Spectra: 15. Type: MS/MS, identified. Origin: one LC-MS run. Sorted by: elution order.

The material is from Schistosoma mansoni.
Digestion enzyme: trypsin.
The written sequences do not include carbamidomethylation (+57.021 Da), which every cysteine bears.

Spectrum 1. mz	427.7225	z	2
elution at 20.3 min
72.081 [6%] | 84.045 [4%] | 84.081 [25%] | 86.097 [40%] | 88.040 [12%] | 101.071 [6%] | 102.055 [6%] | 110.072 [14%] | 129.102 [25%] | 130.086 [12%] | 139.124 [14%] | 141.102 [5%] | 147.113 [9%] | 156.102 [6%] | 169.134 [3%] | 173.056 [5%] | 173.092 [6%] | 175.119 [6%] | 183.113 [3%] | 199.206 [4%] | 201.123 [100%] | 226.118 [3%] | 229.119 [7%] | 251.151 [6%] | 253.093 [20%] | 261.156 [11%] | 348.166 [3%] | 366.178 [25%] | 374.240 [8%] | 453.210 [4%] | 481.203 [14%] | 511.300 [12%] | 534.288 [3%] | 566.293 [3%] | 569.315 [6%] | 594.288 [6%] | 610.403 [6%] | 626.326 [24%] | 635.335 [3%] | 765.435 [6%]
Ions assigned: imm. K-NH3 at 84.081, imm. L/I at 86.097, a1 at 88.040, imm. H at 110.072, y1-H2O at 129.102, y1-NH3 at 130.086, y1 at 147.113, a2 at 201.123, b2 at 229.119, int HL at 251.151, int DH at 253.093, y2 at 261.156, int IDH at 366.178, y3 at 374.240, a4 at 453.210, b4 at 481.203, y4 at 511.300, a5 at 566.293, b5 at 594.288, y5 at 626.326
Sequence: DIDHLNK (prob. 99%)

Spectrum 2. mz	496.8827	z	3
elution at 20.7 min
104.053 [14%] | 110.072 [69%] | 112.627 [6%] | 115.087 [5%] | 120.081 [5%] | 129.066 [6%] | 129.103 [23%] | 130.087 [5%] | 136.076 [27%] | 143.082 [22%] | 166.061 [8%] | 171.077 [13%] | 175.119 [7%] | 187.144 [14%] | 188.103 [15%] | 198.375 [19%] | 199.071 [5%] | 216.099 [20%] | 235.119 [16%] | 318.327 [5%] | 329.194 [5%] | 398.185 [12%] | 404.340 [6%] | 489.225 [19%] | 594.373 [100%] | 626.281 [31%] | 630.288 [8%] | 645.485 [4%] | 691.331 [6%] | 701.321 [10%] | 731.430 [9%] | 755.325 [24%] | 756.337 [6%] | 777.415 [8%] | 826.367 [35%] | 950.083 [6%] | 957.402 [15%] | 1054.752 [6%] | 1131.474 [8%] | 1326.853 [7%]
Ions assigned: imm. M at 104.053, imm. H at 110.072, int AA-CO at 115.087, int AA at 143.082, y1 at 175.119, a2 at 188.103, b2-NH3 at 199.071, b2 at 216.099, y3 at 329.194, y4 at 489.225, y5 at 626.281, y6 at 755.325, y7 at 826.367, y8 at 957.402, y10 at 1131.474
Sequence: NTAASSMAEHCGPR (prob. 99%)

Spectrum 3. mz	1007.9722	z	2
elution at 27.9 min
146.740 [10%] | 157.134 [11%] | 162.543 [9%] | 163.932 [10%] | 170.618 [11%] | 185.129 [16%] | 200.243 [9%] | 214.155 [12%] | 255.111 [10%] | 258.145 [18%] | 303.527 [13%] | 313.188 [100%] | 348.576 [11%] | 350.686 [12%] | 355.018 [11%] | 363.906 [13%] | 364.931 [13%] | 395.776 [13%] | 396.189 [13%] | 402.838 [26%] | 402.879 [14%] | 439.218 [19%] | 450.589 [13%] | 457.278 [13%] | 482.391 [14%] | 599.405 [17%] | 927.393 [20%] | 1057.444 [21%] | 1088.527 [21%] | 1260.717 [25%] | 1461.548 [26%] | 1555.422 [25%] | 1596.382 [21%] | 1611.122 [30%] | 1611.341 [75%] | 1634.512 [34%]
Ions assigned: a2 at 157.134, b2 at 185.129, y2-H2O at 258.145, b3 at 313.188, y3 at 439.218, y8 at 927.393, b9 at 1088.527, y12 at 1461.548
Sequence: IAQIKEEM(ox)EASNSEYEK (prob. 90%)

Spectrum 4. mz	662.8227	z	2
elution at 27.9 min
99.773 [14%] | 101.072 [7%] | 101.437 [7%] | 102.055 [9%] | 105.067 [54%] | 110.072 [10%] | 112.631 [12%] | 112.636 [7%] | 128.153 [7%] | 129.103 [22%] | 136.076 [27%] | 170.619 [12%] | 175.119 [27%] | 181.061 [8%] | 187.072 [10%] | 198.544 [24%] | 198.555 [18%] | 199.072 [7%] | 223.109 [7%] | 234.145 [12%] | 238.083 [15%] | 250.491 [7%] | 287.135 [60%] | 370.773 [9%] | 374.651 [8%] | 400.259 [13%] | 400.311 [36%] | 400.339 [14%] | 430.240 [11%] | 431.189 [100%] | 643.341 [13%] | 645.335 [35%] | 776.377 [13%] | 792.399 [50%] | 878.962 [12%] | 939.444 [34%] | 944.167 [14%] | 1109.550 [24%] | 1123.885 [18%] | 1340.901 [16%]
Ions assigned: imm. Q at 101.072, imm. E at 102.055, y1-H2O at 129.103, imm. Y at 136.076, b2-NH3 at 199.072, y2 at 234.145, b3 at 287.135, y7 at 776.377, y8 at 939.444, y10 at 1109.550
Sequence: SQAVYNAEEVSK (prob. 90%)

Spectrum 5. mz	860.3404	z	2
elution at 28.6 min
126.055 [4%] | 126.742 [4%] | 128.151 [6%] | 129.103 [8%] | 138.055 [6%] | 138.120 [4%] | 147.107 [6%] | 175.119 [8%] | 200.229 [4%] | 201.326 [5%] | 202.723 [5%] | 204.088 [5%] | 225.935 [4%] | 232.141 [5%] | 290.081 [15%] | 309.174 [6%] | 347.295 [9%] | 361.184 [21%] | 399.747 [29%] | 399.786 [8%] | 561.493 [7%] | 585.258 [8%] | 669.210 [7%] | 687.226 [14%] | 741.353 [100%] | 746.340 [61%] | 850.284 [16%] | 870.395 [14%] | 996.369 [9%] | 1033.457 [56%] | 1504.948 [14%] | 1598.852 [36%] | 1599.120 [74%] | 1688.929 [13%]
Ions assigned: y1 at 175.119, y2 at 232.141, b2 at 290.081, y3 at 361.184, b5-H2O at 669.210, b5 at 687.226, y7 at 741.353, b6 at 850.284, y8 at 870.395, y9 at 1033.457
Sequence: CEMEHYEPPADEGR (prob. 99%)

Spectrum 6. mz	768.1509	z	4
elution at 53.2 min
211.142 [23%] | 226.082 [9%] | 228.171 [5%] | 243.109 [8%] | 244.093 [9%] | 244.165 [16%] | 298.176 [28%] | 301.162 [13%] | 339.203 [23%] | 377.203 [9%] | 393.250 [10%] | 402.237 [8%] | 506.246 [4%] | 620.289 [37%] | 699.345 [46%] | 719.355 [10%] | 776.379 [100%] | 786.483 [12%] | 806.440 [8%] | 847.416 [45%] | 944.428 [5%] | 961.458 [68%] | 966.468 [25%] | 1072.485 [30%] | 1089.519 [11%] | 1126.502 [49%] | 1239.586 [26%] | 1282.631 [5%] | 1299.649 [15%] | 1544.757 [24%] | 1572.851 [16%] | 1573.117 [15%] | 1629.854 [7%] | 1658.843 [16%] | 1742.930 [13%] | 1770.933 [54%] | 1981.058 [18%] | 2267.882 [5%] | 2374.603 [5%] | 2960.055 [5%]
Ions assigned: int LP at 211.142, int NE-H2O at 226.082, int QN at 243.109, int NE at 244.093, b3 at 301.162, int PLQ at 339.203, y3 at 377.203, y4 at 506.246, y5 at 620.289, b7 at 699.345, y6 at 719.355, y7 at 776.379, y8 at 847.416, y9-NH3 at 944.428, y9 at 961.458, y10-NH3 at 1072.485, y10 at 1089.519, y12-NH3 at 1282.631, y12 at 1299.649, b14 at 1544.757, a16 at 1742.930, b16 at 1770.933, b18 at 1981.058
Sequence: GSRPVSDYGRPPQFILPLQNAGVNETEK (prob. 90%)

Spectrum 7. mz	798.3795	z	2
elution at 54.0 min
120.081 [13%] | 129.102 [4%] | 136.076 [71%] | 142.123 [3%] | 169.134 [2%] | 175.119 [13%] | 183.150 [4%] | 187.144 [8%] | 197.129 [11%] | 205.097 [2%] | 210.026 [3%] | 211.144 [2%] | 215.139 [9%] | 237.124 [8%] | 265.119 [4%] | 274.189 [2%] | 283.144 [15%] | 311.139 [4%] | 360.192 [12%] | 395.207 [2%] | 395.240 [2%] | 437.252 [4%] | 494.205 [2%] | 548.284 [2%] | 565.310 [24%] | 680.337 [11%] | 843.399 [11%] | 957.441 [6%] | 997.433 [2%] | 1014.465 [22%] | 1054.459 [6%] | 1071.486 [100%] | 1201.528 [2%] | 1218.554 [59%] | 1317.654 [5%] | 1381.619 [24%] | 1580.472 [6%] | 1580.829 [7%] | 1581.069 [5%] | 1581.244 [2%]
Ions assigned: imm. F at 120.081, imm. Y at 136.076, y1 at 175.119, a2 at 187.144, b2-H2O at 197.129, int FG at 205.097, b2 at 215.139, int TY-CO at 237.124, int TY at 265.119, y2 at 274.189, int YF-CO at 283.144, int YF at 311.139, b3-H2O at 360.192, y3 at 437.252, y4-NH3 at 548.284, y4 at 565.310, y5 at 680.337, y6 at 843.399, y7 at 957.441, y8-NH3 at 997.433, y8 at 1014.465, y9-NH3 at 1054.459, y9 at 1071.486, y10-NH3 at 1201.528, y10 at 1218.554, y11 at 1381.619
Sequence: LTYFGGNYDQYVR (prob. 99%)

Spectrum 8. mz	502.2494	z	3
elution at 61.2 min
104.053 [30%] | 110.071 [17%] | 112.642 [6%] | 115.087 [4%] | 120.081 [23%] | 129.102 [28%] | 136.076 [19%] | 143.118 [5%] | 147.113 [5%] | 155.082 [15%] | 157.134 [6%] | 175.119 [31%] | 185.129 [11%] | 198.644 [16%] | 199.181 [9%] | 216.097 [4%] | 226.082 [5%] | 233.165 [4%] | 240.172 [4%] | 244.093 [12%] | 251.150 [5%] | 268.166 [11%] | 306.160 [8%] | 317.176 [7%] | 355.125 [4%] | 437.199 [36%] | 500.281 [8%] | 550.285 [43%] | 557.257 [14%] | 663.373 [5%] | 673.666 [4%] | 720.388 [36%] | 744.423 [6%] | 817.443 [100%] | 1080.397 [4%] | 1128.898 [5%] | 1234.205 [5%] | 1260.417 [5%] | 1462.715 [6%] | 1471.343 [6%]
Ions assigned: imm. M at 104.053, int PG at 155.082, a2 at 157.134, y1 at 175.119, b2 at 185.129, int EN-CO at 216.097, int EN-H2O at 226.082, int EN at 244.093, int PGL at 268.166, y2 at 306.160, y3 at 437.199, y4 at 550.285, b5 at 557.257, y5 at 663.373, y6 at 720.388, y7 at 817.443
Sequence: LAENEMPGLIMMR (prob. 99%)

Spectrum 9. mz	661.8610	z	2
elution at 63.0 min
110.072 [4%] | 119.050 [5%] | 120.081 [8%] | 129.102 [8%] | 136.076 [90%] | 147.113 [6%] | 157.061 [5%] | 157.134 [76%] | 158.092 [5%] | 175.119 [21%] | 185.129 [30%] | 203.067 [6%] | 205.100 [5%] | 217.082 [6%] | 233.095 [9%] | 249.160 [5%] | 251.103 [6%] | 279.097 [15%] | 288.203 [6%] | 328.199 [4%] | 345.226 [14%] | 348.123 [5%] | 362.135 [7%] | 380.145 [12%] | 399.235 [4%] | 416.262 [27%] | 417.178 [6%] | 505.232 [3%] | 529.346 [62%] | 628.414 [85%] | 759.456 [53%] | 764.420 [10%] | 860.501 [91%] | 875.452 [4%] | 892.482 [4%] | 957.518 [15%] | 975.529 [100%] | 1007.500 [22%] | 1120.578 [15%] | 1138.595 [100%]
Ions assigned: imm. Y at 136.076, a2 at 157.134, y1-NH3 at 158.092, y1 at 175.119, b2 at 185.129, int TM-CO at 205.100, int DT at 217.082, int TM at 233.095, int YD-CO at 251.103, int YD at 279.097, y2 at 288.203, y3-NH3 at 328.199, y3 at 345.226, int DTM at 348.123, int YDT-H2O at 362.135, int YDT at 380.145, y4-NH3 at 399.235, y4 at 416.262, y5 at 529.346, y6 at 628.414, y7 at 759.456, y8 at 860.501, y9-H2O at 957.518, y9 at 975.529, y10-H2O at 1120.578, y10 at 1138.595
Sequence: ALYDTMVIAGLR (prob. 99%)

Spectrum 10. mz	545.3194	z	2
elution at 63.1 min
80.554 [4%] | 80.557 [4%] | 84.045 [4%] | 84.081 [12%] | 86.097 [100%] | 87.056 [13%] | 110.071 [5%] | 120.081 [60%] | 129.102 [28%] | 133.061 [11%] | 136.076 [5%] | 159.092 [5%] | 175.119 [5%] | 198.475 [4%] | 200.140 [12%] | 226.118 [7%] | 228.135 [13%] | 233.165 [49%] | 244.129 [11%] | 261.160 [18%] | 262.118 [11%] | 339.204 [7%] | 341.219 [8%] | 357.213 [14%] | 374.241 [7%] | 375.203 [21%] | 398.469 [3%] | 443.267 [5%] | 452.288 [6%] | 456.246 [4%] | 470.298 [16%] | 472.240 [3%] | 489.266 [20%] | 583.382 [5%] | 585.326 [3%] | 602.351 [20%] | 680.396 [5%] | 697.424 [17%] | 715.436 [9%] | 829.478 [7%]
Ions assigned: imm. K-NH3 at 84.081, imm. L/I at 86.097, imm. N at 87.056, imm. F at 120.081, y1 at 133.061, y2-H2O at 228.135, a2 at 233.165, int DK at 244.129, b2 at 261.160, int FN at 262.118, int NLI at 341.219, y3-NH3 at 357.213, y3 at 374.241, b3 at 375.203, int NLID at 456.246, int LIDK at 470.298, y4-NH3 at 472.240, y4 at 489.266, y5-NH3 at 585.326, y5 at 602.351, y6-H2O at 697.424, y6 at 715.436, y7 at 829.478
Sequence: LFNLIDKLN (prob. 99%)

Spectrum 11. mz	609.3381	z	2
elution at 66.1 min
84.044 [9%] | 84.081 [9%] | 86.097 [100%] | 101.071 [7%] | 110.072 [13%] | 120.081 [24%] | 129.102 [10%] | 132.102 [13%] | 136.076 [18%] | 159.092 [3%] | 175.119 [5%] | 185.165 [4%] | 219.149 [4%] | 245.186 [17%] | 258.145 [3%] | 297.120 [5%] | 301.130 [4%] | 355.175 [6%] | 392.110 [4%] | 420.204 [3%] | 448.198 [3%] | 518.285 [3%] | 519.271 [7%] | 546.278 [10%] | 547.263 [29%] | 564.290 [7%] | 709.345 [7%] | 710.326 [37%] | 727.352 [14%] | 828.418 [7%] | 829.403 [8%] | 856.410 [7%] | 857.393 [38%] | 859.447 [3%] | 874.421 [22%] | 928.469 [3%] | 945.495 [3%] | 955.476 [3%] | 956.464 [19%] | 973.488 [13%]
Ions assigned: imm. Q-NH3 at 84.044, imm. L/I at 86.097, a1 at 101.071, imm. H at 110.072, imm. F at 120.081, y1 at 132.102, imm. Y at 136.076, y2 at 245.186, b3-NH3 at 297.120, int HY at 301.130, b6-H2O++ at 355.175, int HYF at 448.198, b5-H2O at 546.278, b5-NH3 at 547.263, b5 at 564.290, b6-H2O at 709.345, b6-NH3 at 710.326, b6 at 727.352, b7-H2O at 856.410, b7-NH3 at 857.393, b7 at 874.421, a8 at 945.495, b8-H2O at 955.476, b8-NH3 at 956.464, b8 at 973.488
Sequence: QGQIHYFVLL (prob. 99%)

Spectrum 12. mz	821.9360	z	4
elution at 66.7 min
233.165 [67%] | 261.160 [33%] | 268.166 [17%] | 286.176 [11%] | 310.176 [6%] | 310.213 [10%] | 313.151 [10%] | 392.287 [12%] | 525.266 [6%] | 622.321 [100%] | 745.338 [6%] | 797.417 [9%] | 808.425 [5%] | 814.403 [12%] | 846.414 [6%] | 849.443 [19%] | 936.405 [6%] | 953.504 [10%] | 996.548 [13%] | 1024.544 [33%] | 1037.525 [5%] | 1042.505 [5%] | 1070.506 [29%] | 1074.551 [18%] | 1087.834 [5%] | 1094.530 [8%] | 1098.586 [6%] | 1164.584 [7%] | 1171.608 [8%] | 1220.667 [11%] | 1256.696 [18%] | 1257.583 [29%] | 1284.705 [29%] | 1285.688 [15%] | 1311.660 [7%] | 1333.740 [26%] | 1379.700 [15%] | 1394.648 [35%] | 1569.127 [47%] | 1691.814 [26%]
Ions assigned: a2 at 233.165, b2 at 261.160, int GIP at 268.166, y2 at 310.176, int IPV at 310.213, int PTN at 313.151, y4 at 525.266, y5 at 622.321, y15++ at 846.414, y8 at 849.443, b10 at 1074.551, y10 at 1094.530, b11 at 1171.608, a12 at 1256.696, y11 at 1257.583, b12 at 1284.705, y12 at 1394.648, y15 at 1691.814
Sequence: IFAGVDVTRDPIPVLPTVHYNMGGIPTNYK (prob. 90%)

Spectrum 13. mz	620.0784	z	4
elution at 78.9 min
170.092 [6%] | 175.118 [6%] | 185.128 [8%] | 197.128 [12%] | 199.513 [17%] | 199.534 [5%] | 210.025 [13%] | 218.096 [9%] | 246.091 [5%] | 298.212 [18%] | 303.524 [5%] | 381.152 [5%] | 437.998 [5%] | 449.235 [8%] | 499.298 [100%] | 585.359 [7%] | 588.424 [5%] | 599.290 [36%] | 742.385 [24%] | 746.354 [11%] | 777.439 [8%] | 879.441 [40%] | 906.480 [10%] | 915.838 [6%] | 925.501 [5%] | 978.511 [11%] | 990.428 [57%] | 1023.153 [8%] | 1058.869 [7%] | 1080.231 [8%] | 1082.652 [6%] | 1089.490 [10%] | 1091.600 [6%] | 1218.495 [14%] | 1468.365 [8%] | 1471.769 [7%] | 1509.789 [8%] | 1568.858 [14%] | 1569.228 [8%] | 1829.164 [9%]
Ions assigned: y1 at 175.118, int LA at 185.128, int LAL at 298.212, int HGAD at 381.152, y4 at 499.298, b5 at 599.290, y7 at 742.385, b6 at 746.354, y8 at 879.441, y9 at 978.511, b8 at 990.428, b9 at 1089.490, y10 at 1091.600
Sequence: VRDNNFEDVLALLVHGADPNLR (prob. 90%)

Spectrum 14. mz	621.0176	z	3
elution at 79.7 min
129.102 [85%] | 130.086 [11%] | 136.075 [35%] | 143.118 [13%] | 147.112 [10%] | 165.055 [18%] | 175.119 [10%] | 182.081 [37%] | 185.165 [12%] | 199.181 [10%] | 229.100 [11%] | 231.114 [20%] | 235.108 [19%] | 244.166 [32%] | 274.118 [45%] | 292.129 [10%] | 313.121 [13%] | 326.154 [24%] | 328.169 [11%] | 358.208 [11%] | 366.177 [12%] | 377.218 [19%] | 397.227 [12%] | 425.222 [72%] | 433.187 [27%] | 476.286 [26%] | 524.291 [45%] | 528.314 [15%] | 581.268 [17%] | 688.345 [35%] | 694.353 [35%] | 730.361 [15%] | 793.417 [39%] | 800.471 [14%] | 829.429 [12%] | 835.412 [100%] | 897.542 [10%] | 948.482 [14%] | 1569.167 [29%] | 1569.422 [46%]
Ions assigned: y1-H2O at 129.102, y1-NH3 at 130.086, y1 at 147.112, y2 at 244.166, y3 at 358.208, b4 at 476.286, y5 at 528.314, y6 at 688.345, b7 at 800.471, y7 at 835.412
Sequence: SKLFPLNLLFCGLNPK (prob. 99%)

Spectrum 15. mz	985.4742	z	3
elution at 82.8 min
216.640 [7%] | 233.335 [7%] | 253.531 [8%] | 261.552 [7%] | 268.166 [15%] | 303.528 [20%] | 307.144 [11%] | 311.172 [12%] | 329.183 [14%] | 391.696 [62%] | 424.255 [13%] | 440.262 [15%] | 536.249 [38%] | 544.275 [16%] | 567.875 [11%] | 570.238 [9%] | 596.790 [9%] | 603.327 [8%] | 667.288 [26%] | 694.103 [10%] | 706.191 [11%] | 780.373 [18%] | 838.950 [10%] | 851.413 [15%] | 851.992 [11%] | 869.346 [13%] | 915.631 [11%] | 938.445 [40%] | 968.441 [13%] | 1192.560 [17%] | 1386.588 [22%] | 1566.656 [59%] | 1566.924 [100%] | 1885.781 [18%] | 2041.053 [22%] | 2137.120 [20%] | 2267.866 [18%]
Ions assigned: int PGL at 268.166, y2 at 307.144, b3-H2O at 311.172, b3 at 329.183, b4-H2O at 424.255, y4 at 536.249, int PGLFE at 544.275, y5 at 667.288, y6 at 780.373, y7 at 851.413, y8 at 938.445, y12 at 1386.588
Sequence: INTLLANGEVPGLFEGDEFSALMTQCK (prob. 90%)